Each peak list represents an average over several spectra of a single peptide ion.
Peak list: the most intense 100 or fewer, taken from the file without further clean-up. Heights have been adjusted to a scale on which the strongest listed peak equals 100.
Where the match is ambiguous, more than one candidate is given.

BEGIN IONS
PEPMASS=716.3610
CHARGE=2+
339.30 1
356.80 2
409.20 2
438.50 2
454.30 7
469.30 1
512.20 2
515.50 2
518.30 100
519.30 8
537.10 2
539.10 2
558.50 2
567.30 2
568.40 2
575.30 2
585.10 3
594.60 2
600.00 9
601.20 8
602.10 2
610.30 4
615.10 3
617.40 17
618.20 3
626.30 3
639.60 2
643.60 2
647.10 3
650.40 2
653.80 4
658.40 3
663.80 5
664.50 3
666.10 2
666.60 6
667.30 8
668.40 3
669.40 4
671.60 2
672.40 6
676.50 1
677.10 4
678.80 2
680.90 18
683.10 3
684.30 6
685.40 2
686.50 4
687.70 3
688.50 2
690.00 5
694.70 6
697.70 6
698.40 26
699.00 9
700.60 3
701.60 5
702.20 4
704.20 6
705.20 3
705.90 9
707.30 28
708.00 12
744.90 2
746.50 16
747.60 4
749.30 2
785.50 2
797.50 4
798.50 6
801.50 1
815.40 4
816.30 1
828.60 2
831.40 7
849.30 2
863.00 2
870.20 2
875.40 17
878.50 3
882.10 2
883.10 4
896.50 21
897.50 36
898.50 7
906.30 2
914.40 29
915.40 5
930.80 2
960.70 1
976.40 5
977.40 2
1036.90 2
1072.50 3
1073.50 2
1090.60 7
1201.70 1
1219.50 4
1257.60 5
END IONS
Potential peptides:
1) VLENTEEVPM[+15.9949]VR: 99%
Calculated monoisotopic mass: 1430.7075 Da
Intensity explained: 54%
Source protein: Deoxyhypusine hydroxylase (lia1, Q9P6K9)
Taxon: Schizosaccharomyces pombe
Order not fixed by the main ion series: V1-L2, P9-V11
Fragment matches: y4 518.30, y4 M+1 519.30, y5 617.40, b6-NH3 669.40, b6 686.50, parent-H2O^2+ 707.30, y6 746.50, y6 M+1 747.60, b7-H2O 797.50, b7-NH3 798.50, b7 815.40, b7 M+1 816.30, y7 875.40, b8-H2O 896.50, b8-NH3 897.50, b8-NH3 M+1 898.50, b8 914.40, b8 M+1 915.40, y8 976.40, y8 M+1 977.40, y9-H2O 1072.50, y9 1090.60, y10 1219.50, b11 1257.60

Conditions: Source species: Schizosaccharomyces pombe. Precursor fragmentation: CID. Fragment m/z values are accurate only to about 0.5.